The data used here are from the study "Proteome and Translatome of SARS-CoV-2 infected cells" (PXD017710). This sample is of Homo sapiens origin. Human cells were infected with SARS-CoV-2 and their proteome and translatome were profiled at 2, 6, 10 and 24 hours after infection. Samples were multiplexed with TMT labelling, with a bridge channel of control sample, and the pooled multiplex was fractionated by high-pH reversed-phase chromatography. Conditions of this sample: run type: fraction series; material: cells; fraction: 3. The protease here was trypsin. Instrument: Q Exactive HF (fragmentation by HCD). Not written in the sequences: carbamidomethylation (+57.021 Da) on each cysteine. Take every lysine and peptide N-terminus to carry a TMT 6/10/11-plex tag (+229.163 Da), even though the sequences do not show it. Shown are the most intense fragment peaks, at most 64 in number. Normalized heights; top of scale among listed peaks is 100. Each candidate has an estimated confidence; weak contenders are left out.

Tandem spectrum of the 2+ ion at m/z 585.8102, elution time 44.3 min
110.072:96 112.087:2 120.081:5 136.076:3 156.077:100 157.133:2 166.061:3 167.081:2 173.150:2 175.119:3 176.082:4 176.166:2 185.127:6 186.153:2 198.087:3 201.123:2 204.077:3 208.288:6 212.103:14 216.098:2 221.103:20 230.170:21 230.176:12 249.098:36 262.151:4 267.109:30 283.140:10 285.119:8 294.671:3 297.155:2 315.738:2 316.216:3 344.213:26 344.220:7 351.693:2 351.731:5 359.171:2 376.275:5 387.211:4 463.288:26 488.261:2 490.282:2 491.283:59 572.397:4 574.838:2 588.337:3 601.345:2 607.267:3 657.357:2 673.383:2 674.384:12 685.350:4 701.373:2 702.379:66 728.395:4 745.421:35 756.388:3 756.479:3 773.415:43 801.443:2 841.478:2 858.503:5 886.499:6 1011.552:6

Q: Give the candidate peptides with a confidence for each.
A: NFPNAIEH [confident, 99%]

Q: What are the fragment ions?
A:
110.072 → Imm-H
120.081 → Imm-F
156.077 → y1
157.133 → int(AI-CO)
185.127 → int(AI)
212.103 → int(PN)
230.170 → cleaved tag
267.109 → y2-H2O
283.140 → y5-H2O(2+)
285.119 → y2
316.216 → a1
344.213 → b1
359.171 → int(FPN)
463.288 → a2
491.283 → b2
588.337 → b3
674.384 → a4
685.350 → b4-NH3
702.379 → b4
745.421 → a5
756.388 → b5-NH3
773.415 → b5
858.503 → a6
886.499 → b6